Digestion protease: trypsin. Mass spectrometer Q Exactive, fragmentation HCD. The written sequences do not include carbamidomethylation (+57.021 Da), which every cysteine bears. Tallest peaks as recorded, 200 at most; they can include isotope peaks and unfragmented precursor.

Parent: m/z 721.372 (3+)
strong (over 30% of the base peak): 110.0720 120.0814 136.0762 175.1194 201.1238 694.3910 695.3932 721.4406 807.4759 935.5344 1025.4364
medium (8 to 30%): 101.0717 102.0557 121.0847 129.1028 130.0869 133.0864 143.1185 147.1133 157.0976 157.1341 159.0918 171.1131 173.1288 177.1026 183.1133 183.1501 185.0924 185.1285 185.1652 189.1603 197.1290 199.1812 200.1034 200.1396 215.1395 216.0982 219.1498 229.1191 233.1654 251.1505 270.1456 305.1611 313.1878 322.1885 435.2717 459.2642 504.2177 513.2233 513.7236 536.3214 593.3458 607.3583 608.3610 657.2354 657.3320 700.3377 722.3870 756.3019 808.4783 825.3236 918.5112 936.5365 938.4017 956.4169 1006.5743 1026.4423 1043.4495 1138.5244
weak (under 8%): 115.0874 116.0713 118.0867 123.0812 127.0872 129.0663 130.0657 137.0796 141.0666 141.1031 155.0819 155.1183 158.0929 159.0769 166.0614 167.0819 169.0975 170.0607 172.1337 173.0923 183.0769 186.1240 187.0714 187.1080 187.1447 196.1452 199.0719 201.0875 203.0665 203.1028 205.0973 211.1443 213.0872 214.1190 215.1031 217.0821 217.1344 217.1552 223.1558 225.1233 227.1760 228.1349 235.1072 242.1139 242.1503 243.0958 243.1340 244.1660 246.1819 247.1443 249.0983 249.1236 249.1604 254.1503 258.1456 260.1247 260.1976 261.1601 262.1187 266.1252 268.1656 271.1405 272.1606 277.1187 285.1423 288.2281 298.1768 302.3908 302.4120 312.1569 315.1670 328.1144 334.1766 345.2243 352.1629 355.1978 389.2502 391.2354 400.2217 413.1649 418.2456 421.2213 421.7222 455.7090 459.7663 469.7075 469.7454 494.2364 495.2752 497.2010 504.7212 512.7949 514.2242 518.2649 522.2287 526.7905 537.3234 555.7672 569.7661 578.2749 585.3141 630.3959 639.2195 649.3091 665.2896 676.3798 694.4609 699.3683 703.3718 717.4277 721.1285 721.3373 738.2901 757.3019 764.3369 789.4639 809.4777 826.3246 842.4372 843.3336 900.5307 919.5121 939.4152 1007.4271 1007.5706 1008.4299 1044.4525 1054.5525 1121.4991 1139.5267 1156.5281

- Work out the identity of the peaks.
  101.07 = imm Q | 102.06 = a1 | 110.07 = imm H | 120.08 = imm F | 121.08 = imm F iso1 | 141.07 = internal SA-H2O | 155.08 = internal AT-H2O | 157.13 = internal LA-CO | 158.09 = y1-NH3 | 159.08 = internal SA | 169.10 = internal VS-H2O | 173.09 = internal AT | 173.13 = internal SL-CO | 175.12 = y1 | 183.11 = internal SL-H2O | 185.13 = internal LA | 187.11 = internal VS | 187.14 = internal TI-CO | 197.13 = internal TI-H2O | 200.10 = internal AQ | 201.12 = internal SL | 203.10 = a2 | 213.09 = b2-H2O | 215.14 = internal TI | 233.17 = internal IF-CO | 242.11 = internal SAT-H2O | 242.15 = internal QL | 254.15 = internal SLA-H2O | 260.12 = internal SAT | 261.16 = internal IF | 272.16 = internal SLA | 305.16 = y2-NH3 | 313.19 = internal LAQ | 322.19 = y2 | 400.22 = internal SLAQ | 413.16 = b7-H2O 2+ | 418.25 = y3-NH3 | 435.27 = y3 | 459.26 = y8-H2O 2+ | 459.77 = y8-H2O 2+ iso1 | 469.71 = b8-H2O 2+ | 495.28 = y9-NH3 2+ | 497.20 = b4 | 513.22 = b9-H2O 2+ | 513.72 = b9-H2O 2+ iso1 | 514.22 = b9-H2O 2+ iso2 | 522.23 = b9 2+ | 536.32 = y4 | 537.32 = y4 iso1 | 569.77 = b10-H2O 2+ | 607.36 = y5 | 608.36 = y5 iso1 | 639.22 = b5-H2O | 657.24 = b5 | 676.38 = y6-H2O | 694.39 = y6 | 695.39 = y6 iso1 | 738.29 = b6-H2O | 756.30 = b6 | 757.30 = b6 iso1 | 789.46 = y7-H2O | 807.48 = y7 | 808.48 = y7 iso1 | 809.48 = y7 iso2 | 825.32 = b7-H2O | 826.32 = b7-H2O iso1 | 843.33 = b7 | 918.51 = y8-NH3 | 919.51 = y8-NH3 iso1 | 935.53 = y8 | 936.54 = y8 iso1 | 938.40 = b8-H2O | 956.42 = b8 | 1006.57 = y9 | 1007.57 = y9 iso1 | 1025.44 = b9-H2O | 1026.44 = b9-H2O iso1 | 1043.45 = b9 | 1044.45 = b9 iso1 | 1138.52 = b10-H2O | 1139.53 = b10-H2O iso1 | 1156.53 = b10

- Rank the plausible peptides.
    ETEHCVSLSLAQLSATIFR (almost certain)

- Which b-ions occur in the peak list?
  b4, b5, b6, b7, b8, b9 and b10.

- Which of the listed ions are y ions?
  y1, y2, y3, y4, y5, y6, y7, y8 and y9.

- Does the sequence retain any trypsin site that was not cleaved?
  Zero missed sites.